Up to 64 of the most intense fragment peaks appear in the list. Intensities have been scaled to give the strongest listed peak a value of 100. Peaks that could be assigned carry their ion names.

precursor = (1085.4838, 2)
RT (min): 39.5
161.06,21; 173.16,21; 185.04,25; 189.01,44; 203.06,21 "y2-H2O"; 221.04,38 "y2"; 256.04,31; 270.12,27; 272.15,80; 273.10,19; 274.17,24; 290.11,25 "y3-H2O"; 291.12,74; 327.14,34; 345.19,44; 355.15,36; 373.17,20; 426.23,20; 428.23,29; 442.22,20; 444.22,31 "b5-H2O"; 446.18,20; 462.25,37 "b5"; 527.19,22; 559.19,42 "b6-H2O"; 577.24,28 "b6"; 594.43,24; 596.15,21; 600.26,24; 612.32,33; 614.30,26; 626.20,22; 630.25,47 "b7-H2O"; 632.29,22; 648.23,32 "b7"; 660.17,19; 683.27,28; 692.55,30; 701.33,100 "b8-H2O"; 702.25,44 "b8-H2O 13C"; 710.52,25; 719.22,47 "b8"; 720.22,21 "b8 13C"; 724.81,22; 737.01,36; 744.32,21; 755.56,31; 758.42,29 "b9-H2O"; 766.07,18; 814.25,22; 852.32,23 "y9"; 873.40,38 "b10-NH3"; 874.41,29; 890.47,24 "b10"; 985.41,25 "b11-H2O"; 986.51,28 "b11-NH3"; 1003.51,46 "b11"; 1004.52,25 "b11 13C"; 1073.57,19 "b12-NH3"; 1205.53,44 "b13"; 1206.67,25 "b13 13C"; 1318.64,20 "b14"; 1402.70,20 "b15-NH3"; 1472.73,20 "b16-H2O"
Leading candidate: TGTSDDAAGNLSDLTAGDTVSTT (prob. 0.90)
Molecular formula: C85H140N24O42; Calculated monoisotopic mass: 2168.9557 Da; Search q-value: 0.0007; Observed mass: 2168.953 Da; Peptide ends: one end was not made by the enzyme

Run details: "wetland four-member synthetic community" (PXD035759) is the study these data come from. The sample: organism: Ruminiclostridium cellulolyticum + Desulfovibrio vulgaris + Methanospirillum hungatei + Methanosaeta concilii; strain: H10 + Hildenborough + JF-1 + GP6; material: cells (quad-culture cell pellet); medium: modified VM medium with 10 g/L cellulose. The peptides come from proteins digested with trypsin. Measured on LTQ Orbitrap Elite (HCD). Expect fragment mass errors of up to 0.5 m/z.